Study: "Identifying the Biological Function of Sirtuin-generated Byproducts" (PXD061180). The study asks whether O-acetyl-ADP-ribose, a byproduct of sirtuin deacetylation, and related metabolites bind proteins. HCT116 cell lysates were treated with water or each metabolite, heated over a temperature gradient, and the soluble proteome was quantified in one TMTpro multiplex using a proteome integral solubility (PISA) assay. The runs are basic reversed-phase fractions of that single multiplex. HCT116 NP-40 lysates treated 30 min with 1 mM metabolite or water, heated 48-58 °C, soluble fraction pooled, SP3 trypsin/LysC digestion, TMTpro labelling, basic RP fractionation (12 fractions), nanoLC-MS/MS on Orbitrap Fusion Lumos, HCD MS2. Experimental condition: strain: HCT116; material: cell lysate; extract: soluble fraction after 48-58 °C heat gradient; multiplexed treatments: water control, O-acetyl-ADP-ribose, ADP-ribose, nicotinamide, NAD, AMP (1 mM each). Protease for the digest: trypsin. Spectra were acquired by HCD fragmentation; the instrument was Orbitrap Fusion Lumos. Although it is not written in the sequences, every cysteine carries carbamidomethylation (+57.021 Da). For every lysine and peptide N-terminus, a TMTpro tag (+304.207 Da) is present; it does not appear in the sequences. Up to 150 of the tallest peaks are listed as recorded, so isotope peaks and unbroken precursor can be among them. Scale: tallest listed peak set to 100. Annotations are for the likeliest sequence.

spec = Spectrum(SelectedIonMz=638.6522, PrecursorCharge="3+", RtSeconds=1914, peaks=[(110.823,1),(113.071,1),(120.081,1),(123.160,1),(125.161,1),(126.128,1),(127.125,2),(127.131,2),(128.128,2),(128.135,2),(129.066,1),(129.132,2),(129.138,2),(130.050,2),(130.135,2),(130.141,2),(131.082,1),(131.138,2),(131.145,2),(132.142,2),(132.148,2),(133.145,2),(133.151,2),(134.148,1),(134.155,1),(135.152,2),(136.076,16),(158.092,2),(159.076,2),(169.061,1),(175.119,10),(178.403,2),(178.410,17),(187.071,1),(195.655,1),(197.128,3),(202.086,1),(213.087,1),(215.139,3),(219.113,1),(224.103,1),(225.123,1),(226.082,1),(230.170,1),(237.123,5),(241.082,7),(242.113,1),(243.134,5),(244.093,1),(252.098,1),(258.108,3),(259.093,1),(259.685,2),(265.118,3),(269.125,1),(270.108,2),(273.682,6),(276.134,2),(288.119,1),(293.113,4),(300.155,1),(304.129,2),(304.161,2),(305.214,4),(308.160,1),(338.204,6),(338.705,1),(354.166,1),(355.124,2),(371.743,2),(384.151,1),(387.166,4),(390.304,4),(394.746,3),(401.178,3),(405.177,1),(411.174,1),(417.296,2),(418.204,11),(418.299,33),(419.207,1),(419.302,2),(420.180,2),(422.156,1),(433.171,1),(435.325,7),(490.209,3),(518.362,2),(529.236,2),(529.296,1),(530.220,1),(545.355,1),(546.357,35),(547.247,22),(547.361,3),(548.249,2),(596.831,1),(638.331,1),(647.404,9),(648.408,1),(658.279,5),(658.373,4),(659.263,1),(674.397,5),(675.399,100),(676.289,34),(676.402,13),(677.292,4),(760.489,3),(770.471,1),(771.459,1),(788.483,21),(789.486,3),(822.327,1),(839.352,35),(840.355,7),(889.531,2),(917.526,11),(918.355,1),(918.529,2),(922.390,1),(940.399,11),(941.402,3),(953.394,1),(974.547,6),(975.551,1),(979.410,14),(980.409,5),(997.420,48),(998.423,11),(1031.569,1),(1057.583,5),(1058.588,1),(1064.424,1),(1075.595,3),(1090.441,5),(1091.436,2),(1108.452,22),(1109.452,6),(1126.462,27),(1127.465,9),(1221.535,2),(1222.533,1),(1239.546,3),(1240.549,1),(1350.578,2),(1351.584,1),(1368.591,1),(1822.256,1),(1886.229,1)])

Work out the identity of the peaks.
126.128 reporter ion, 127.125 reporter ion, 127.131 reporter ion, 128.128 reporter ion, 128.135 reporter ion, 129.132 reporter ion, 129.138 reporter ion, 130.135 reporter ion, 130.141 reporter ion, 131.082 int(GT-CO), 131.138 reporter ion, 131.145 reporter ion, 132.142 reporter ion, 132.148 reporter ion, 133.145 reporter ion, 133.151 reporter ion, 134.148 reporter ion, 134.155 reporter ion, 135.152 reporter ion, 136.076 imm(Y), 158.092 y1-NH3, 159.076 int(GT), 169.061 int(EG-H2O), 175.119 y1, 187.071 int(EG), 215.139 int(EL-CO), 225.123 int(EL-H2O), 226.082 int(EN-H2O), 241.082 int(EE-H2O), 243.134 int(EL), 244.093 int(EN), 258.108 int(QE), 259.093 int(EE), 265.118 y4-H2O^2, 270.108 int(EGT-H2O), 288.119 int(EGT), 293.113 int(YE), 300.155 int(LEG), 304.161 y2, 305.214 whole tag, 390.304 a1, 401.178 y3-NH3, 411.174 y6-H2O^2, 418.204 y3, 418.299 b1, 419.207 y3 iso1, 419.302 b1 iso1, 420.180 y6^2, 422.156 int(YEE), 490.209 y8-H2O^2, 518.362 a2, 529.236 y4-H2O, 530.220 y4-NH3, 546.357 b2, 547.247 y4, 547.361 b2 iso1, 548.249 y4 iso1, 647.404 a3, 648.408 a3 iso1, 658.279 y5-H2O, 658.373 b3-NH3, 659.263 y5-NH3, 675.399 b3, 676.289 y5, 676.402 b3 iso1, 677.292 y5 iso1, 760.489 a4, 770.471 b4-H2O, 771.459 b4-NH3, 788.483 b4, 789.486 b4 iso1, 822.327 y6-NH3, 839.352 y6, 840.355 y6 iso1, 889.531 a5, 917.526 b5, 918.529 b5 iso1, 922.390 y7-H2O, 940.399 y7, 941.402 y7 iso1, 974.547 b6, 975.551 b6 iso1, 979.410 y8-H2O, 980.409 y8-H2O iso1, 997.420 y8, 998.423 y8 iso1, 1057.583 b7-H2O, 1058.588 b7-H2O iso1, 1075.595 b7, 1108.452 y9-H2O, 1109.452 y9-H2O iso1, 1126.462 y9, 1127.465 y9 iso1, 1221.535 y10-H2O, 1222.533 y10-H2O iso1, 1239.546 y10, 1240.549 y10 iso1, 1350.578 y11-H2O, 1351.584 y11-H2O iso1, 1368.591 y11

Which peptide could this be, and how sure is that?
LQELEGTYEENER - almost certain, 99%